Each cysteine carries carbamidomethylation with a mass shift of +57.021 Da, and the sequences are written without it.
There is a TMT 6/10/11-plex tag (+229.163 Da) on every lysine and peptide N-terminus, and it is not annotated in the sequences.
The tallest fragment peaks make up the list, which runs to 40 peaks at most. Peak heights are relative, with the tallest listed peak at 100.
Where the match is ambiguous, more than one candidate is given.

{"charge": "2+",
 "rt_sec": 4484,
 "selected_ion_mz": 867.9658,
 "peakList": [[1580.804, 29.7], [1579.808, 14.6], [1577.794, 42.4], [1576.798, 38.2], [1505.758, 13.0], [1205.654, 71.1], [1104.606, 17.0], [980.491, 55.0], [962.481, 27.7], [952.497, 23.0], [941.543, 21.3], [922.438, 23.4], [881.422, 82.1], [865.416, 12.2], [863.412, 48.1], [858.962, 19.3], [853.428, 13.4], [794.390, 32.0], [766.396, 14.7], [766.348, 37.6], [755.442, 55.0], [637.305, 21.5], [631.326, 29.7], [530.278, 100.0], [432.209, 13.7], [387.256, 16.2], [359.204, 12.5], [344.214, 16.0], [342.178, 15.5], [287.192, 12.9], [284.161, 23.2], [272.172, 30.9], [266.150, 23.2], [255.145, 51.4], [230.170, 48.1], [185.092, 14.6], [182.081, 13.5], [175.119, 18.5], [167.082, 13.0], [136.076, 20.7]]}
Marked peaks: y1 +R 175.119, y2 +P 272.172, y3 +S 359.204, y7 755.442, y9 +SV 941.543, y10 +Y 1104.606, y11 +T 1205.654, b1 +G 287.192, b2 +G 344.214, b4 +AD 530.278, b5 +T 631.326, b6 +Y 794.390, b7 +S 881.422, b8 +V 980.491, y2-NH3 255.145, y3-NH3 342.178, b7-H2O 863.412, b8-H2O 962.481, a3 387.256, a6 766.396, a7 853.428, a8 952.497, precursor-H2O++ 858.962, int(PS-H2O) 167.082, int(PS) 185.092, int(SVP-H2O) 266.150, int(SVP) 284.161, imm Y 136.076, tag ion 230.170
Possible peptides:
1. GGADTYSVPSVLSPR (firm, 99%)
Molecular formula: C73[13C]4H124N19[15N]O25 | Intensity explained: 78% | Backbone bonds with an ion: 10 of 14 | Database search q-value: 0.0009 | Organism: Homo sapiens

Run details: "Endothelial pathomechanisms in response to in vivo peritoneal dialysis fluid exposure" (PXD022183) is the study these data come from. The sample was sourced from Homo sapiens. Micro-dissected arteriolar rings lysed in urea/thiourea/CHAPS buffer, FASP tryptic digestion, TMT 10-plex labelling, pooled, high-pH reverse-phase offline fractionation, low-pH nano-LC-MS/MS with data-dependent top-15 HCD on Orbitrap. Protein cleavage by trypsin. Fragmentation was carried out by HCD, with Q Exactive as the instrument.